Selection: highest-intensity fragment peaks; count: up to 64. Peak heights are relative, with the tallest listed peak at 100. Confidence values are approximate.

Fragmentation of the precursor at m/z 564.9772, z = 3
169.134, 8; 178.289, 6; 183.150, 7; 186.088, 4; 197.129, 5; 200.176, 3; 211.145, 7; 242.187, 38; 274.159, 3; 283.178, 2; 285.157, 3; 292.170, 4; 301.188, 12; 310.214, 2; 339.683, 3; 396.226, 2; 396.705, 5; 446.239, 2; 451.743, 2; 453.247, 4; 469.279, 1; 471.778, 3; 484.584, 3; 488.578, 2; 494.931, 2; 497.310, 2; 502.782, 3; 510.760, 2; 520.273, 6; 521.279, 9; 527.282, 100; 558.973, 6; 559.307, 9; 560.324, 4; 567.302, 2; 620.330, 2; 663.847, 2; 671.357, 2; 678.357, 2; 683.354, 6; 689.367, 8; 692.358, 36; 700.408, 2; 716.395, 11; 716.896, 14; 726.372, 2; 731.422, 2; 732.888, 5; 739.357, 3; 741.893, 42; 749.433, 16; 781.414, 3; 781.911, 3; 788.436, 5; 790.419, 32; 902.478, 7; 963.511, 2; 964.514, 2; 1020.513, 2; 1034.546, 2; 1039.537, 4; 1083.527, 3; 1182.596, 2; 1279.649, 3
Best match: IPVGSTVHNVEMKPGK [secure, 99%]
Modified residues: none
Molecular formula: C74H125N21O22S
Monoisotopic mass: 1691.9029 Da
Neutral mass: 1691.910 Da
Cleavage: one end was not made by the enzyme
Ions assigned: 169.134 is internal PV-CO, 183.150 is a2, 197.129 is internal PV, 211.145 is b2, 283.178 is y3-H2O, 301.188 is y3, 310.214 is b3, 396.226 is b8^2+, 451.743 is y8^2+, 453.247 is b9^2+, 494.931 is y14^3+, 502.782 is b10^2+, 520.273 is y9^2+, 527.282 is y15^3+, 558.973 is parent-H2O^3+, 559.307 is parent-NH3^3+, 560.324 is y5, 567.302 is b11^2+, 620.330 is y11^2+, 663.847 is y12^2+, 671.357 is y6-H2O, 683.354 is y13-H2O^2+, 689.367 is y6, 692.358 is y13^2+, 732.888 is y14-H2O^2+, 741.893 is y14^2+, 781.414 is y15-H2O^2+, 781.911 is y15-NH3^2+, 788.436 is y7, 790.419 is y15^2+, 902.478 is y8, 1039.537 is y9

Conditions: This one is from Escherichia coli. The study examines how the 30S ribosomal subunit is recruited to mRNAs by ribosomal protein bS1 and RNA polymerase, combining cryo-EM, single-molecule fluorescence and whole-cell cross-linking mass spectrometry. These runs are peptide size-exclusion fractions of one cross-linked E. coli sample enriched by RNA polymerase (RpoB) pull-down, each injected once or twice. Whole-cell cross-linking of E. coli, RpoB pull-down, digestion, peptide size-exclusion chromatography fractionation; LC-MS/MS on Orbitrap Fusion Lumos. Digestion protease: trypsin. The measurements used Orbitrap Fusion Lumos as the mass spectrometer and HCD for fragmentation.